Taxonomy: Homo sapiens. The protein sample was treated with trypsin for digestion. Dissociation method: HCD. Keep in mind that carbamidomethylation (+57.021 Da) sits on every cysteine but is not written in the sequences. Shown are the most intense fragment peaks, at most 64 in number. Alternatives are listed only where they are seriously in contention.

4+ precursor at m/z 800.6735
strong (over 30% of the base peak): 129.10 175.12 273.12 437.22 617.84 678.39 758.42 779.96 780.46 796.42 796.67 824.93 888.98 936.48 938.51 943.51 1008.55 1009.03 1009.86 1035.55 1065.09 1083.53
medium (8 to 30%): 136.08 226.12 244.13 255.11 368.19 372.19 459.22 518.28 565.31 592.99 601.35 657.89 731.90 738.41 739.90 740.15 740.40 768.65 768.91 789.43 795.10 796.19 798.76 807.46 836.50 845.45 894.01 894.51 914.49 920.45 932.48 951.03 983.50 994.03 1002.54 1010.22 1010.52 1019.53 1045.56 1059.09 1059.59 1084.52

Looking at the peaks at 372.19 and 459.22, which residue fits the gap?
A residue mass of 87.03, that of serine (S), matches the observed gap of 87.03.

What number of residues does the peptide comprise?
Number of residues: 28.

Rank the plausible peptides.
#1 GADKSSNFLYLQVKGEVEAKVEELKFDR (confidence 0.99)

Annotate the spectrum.
y14(2+) = 824.93, y1 = 175.12, y13(2+) = 796.42, y10(2+) = 617.84, y24(3+) = 943.51, y7 = 936.48, y15(2+) = 888.98, y16(2+) = 938.51, y3 = 437.22, y5 = 678.39, y8 = 1035.55, y2-17 = 273.12, b9 = 920.45, y25(4+) iso1 = 740.15, y4 = 565.31, y8(2+) = 518.28, y25(4+) iso2 = 740.40, y6-18 = 789.43, y26(4+) iso1 = 768.91, b4 = 372.19, y17(2+) = 1002.54, y18(2+) iso1 = 1059.59, int. DK = 244.13, imm(Y) = 136.08, y23(3+) = 914.49, b18(2+) = 983.50, y12(2+) = 731.90, b19-17(2+) = 1010.52, b5 = 459.22, y26(4+) = 768.65, y18(2+) = 1059.09, y25(4+) = 739.90, y17-17(2+) = 994.03, y15(3+) = 592.99